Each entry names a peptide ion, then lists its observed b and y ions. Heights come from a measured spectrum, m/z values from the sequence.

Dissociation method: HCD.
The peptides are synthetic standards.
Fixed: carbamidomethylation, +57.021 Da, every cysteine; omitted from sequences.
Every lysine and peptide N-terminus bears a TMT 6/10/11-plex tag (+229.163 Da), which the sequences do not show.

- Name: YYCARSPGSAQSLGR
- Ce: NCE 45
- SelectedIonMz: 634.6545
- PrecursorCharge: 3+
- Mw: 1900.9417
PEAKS
> 175.119	100 [y1]
> 872.458	70 [y9]
> 393.234	48 [b1]
> 556.297	46 [b2]
> 716.328	43 [b3]
> 775.406	39 [y8]
> 959.490	39 [y10]
> 636.306	25 [b9²⁺]
> 787.365	22 [b4]
> 432.257	19 [y4]
> 232.140	15 [y2]
> 472.237	15 [b5²⁺]
> 718.384	15 [y7]
> 735.854	15 [b11²⁺]
> 631.352	14 [y6]
> 560.315	11 [y5]
> 592.790	11 [b8²⁺]
> 671.824	10 [b10²⁺]
> 345.224	8 [y3]
> 755.365	7 [y14²⁺]
> 779.370	6 [b12²⁺]

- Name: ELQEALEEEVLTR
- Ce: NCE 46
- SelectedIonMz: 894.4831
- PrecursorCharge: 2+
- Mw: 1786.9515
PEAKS
> 359.213	100 [b1]
> 175.119	61 [y1]
> 729.398	60 [b4]
> 800.435	51 [b5]
> 472.297	41 [b2]
> 600.355	41 [b3]
> 488.319	21 [y4]
> 913.519	15 [b6]
> 276.167	14 [y2]
> 617.362	13 [y5]
> 1042.562	11 [b7]
> 389.251	10 [y3]
> 746.404	10 [y6]
> 1059.568	7 [y9]
> 1171.604	6 [b8]
> 875.447	3 [y7]
> 988.531	3 [y8]
> 1188.611	2 [y10]
> 1300.647	2 [b9]
> 1316.669	1 [y11]
> 1429.753	1 [y12]

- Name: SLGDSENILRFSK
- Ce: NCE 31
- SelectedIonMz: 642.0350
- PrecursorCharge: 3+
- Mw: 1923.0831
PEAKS
> 661.885	100 [y9²⁺]
> 602.335	52 [b4]
> 553.848	41 [y7²⁺]
> 610.376	26 [y3]
> 818.409	23 [b6]
> 932.452	20 [b7]
> 747.909	15 [y11²⁺]
> 804.451	15 [y12²⁺]
> 657.864	12 [b10²⁺]
> 463.308	11 [y2]
> 1045.536	9 [b8]
> 317.202	8 [b1]
> 376.276	7 [y1]
> 430.286	7 [b2]
> 496.826	4 [y6²⁺]
> 618.369	4 [y8²⁺]
> 689.367	4 [b5]
> 440.284	3 [y5²⁺]
> 487.308	3 [b3]
> 719.399	3 [y10²⁺]
> 774.915	3 [b12²⁺]
> 1158.620	3 [b9]
> 383.742	2 [y4²⁺]
> 731.399	2 [b11²⁺]

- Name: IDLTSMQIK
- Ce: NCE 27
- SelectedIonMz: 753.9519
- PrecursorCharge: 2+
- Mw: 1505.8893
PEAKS
> 458.281	100 [b2]
> 376.276	63 [y1]
> 343.254	45 [b1]
> 1049.623	37 [y7]
> 571.365	25 [b3]
> 672.413	25 [b4]
> 489.360	24 [y2]
> 1164.650	24 [y8]
> 936.539	22 [y6]
> 835.491	20 [y5]
> 1131.628	18 [b8]
> 617.418	16 [y3]
> 748.459	16 [y4]
> 1018.544	16 [b7]
> 759.445	14 [b5]
> 890.485	11 [b6]